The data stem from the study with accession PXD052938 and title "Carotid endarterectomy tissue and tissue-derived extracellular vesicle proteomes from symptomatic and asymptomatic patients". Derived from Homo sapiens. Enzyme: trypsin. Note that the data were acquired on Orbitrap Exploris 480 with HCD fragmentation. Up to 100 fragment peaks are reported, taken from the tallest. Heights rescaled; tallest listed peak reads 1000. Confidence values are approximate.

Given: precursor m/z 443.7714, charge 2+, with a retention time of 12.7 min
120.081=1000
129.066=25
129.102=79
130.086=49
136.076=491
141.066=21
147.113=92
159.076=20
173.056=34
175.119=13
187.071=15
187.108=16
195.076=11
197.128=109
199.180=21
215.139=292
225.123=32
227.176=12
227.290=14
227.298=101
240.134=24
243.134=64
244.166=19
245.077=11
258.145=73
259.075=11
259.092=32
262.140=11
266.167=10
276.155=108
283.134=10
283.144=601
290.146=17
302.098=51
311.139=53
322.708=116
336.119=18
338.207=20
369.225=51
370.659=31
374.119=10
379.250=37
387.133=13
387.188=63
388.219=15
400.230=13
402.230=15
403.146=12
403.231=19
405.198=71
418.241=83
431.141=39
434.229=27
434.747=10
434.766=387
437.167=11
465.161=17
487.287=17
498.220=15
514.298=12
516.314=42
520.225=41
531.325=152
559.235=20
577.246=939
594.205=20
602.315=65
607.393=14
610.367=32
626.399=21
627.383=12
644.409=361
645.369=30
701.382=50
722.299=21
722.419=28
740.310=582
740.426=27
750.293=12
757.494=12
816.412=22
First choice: EILIRDK
Confidence: very strong
Modifications: none
Chemical formula: C39H71N11O12
Precursor error: -0.1 ppm
Intensity explained: 27%
Cleavages seen: 6 of 6
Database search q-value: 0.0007
From protein: Periostin (POSTN, Q15063)
Position in protein: 550-556
Species: Homo sapiens
Neutral mass: 885.528 Da
Stretches of unproven order: none
Identified fragments: 129.10 (y1-H2O), 130.09 (y1-NH3), 147.11 (y1), 215.14 (a2), 225.12 (b2-H2O), 243.13 (b2), 262.14 (y2), 266.17 (y4++), 322.71 (y5++), 338.21 (b3-H2O), 379.25 (y6++), 400.23 (y3-H2O), 418.24 (y3), 434.77 (precursor-H2O++), 514.30 (y4-NH3), 531.33 (y4), 607.39 (b5-H2O), 626.40 (y5-H2O), 627.38 (y5-NH3), 644.41 (y5), 722.42 (b6-H2O), 740.43 (b6), 757.49 (y6)
Apparently also in the isolation window: ADVDVSGPK (2+, m/z 444.23): 187.07 (b2), 244.17 (y2), 388.22 (y4), 487.29 (y5), 602.32 (y6), 701.38 (y7), 816.41 (y8)